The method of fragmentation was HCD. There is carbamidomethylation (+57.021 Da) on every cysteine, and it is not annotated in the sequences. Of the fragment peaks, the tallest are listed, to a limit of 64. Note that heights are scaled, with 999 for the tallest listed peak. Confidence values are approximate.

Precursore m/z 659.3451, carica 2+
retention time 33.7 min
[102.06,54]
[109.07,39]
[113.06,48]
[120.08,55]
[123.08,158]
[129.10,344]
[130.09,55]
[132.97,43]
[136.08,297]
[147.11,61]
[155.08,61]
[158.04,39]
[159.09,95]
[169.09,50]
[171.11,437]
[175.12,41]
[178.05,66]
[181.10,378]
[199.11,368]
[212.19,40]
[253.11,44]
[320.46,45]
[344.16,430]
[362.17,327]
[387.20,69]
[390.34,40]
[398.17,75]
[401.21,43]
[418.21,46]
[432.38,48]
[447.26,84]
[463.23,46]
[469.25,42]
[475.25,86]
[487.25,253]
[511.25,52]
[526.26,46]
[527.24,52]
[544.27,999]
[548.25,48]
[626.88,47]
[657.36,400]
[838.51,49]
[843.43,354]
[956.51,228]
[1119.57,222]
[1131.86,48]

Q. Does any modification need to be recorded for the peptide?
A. No.

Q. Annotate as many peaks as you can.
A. 102.06 (immonium E), 129.10 (y1-H2O), 130.09 (y1-NH3), 136.08 (immonium Y), 147.11 (y1), 155.08 (int(GP)), 159.09 (immonium W), 171.11 (a2), 181.10 (b2-H2O), 199.11 (b2), 344.16 (b3-H2O), 362.17 (b3), 398.17 (int(GPNE)), 447.26 (a4), 463.23 (int(YLW)), 475.25 (b4), 487.25 (y4), 526.26 (y5-H2O), 527.24 (y5-NH3), 544.27 (y5), 657.36 (y6), 843.43 (y7), 956.51 (y8)

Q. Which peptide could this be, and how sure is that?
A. PTYLWIGPNEK
Assignment confidence: very strong
Not ruled out: none found

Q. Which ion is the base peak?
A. That's y5 at m/z 544.27, in other words the last 5 residues (GPNEK), charge 1+.

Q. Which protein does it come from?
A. Zona pellucida-binding protein 2 (ZPBP2, Q6X784), residues 68 to 78.